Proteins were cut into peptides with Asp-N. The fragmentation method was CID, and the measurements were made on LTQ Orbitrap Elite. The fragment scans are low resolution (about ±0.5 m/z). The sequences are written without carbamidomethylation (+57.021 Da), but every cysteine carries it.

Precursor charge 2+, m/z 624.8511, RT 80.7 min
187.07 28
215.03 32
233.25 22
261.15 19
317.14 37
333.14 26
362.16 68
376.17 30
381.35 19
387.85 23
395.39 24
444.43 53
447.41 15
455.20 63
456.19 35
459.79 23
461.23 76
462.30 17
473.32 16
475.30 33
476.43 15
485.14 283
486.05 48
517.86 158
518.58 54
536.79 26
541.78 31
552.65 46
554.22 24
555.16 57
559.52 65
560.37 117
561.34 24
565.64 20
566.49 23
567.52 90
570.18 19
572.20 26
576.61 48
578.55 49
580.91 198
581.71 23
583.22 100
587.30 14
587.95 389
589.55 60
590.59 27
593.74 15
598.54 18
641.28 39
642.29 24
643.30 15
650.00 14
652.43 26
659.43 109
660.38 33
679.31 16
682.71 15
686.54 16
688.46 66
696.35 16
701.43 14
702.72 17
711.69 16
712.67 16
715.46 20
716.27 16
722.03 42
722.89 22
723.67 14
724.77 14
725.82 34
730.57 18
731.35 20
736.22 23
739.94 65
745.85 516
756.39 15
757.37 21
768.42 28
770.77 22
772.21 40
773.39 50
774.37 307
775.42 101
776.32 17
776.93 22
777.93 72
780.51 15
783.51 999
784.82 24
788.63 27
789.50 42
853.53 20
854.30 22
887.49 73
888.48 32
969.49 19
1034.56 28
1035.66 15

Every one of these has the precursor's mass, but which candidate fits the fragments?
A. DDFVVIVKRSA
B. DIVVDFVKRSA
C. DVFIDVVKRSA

DVFIDVVKRSA, labeled C.

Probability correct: 0.99
Fragment matches:
y7+: 774.37
y9++: 517.86
y5+: 560.37
y6+: 659.43
y7+ isotope: 775.42
y10++: 567.52
y4+: 461.23
y8+: 887.49
b3+: 362.16
b4+: 475.30
y6+ isotope: 660.38
b2+: 215.03
y9+: 1034.56
a2+: 187.07
y3+: 333.14
b5-H2O+: 572.20
y5+ isotope: 561.34
y7-NH3+: 757.37
y4+ isotope: 462.30
y9+ isotope: 1035.66